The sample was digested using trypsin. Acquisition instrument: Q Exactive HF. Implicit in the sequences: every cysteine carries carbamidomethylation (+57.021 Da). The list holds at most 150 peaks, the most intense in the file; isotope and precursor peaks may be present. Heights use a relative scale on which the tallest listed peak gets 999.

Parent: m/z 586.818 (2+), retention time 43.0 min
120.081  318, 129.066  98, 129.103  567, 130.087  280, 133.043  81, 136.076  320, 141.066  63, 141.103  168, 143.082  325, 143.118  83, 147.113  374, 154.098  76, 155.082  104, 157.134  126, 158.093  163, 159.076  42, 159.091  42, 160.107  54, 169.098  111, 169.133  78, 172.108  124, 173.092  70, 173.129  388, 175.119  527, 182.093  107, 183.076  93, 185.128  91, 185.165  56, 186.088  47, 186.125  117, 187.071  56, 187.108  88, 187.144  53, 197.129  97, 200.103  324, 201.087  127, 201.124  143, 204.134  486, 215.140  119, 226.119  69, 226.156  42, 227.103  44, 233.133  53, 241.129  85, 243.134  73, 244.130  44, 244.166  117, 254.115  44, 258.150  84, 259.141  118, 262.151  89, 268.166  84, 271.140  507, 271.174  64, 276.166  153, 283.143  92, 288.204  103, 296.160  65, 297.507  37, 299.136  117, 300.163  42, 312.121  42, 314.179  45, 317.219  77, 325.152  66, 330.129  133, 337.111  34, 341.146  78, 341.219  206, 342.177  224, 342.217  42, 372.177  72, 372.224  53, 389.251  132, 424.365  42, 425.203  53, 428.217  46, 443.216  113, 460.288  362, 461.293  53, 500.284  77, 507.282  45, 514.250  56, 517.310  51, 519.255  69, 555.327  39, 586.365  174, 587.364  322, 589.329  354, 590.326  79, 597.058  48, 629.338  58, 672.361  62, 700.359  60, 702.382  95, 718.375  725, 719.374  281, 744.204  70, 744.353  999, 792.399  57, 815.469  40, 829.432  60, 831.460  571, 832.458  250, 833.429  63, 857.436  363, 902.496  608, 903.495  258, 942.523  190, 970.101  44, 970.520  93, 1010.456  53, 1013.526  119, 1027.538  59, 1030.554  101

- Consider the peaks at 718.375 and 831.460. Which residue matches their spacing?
  They sit 113.085 apart, and that matches leucine or isoleucine (L/I) (residue mass 113.084).

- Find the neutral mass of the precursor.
  Mass (neutral) 1171.621 Da, computed as (m/z − 1.00728) × 2.

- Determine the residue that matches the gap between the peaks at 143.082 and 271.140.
  Subtraction gives 128.058, which matches the residue mass of glutamine (Q) (128.059).

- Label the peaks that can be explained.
  - y1 +R, 175.119
- y2 +T, 276.166
- y3 +I, 389.251
- y4 +A, 460.288
- y5 +E, 589.329
- y6 +E, 718.375
- y7 +I, 831.460
- y8 +A, 902.496
- y9 +Q, 1030.554
- b2 +AA, 143.082
- b3 +Q, 271.140
- b4 +A, 342.177
- y1-NH3, 158.093
- y2-NH3, 259.141
- y3-NH3, 372.224
- y6-H2O, 700.359
- y9-NH3, 1013.526
- b3-NH3, 254.115
- b4-NH3, 325.152
- internal EEA-H2O, 312.121
- internal EEA, 330.129
- internal IEE, 372.177
- internal AIEE, 443.216
- y4 iso1, 461.293
- y6 iso1, 719.374
- y7 iso1, 832.458
- y8 iso1, 903.495

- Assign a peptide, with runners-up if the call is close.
  AAQAIEEAITR
Match confidence: very high
Apparently also in the isolation window: TRIEEDLLGK (2+, m/z 587.33): y1 147.113, y2 204.134, y3 317.219, b4 500.284, b6 744.353, b7 857.436, b8 970.520, b9 1027.538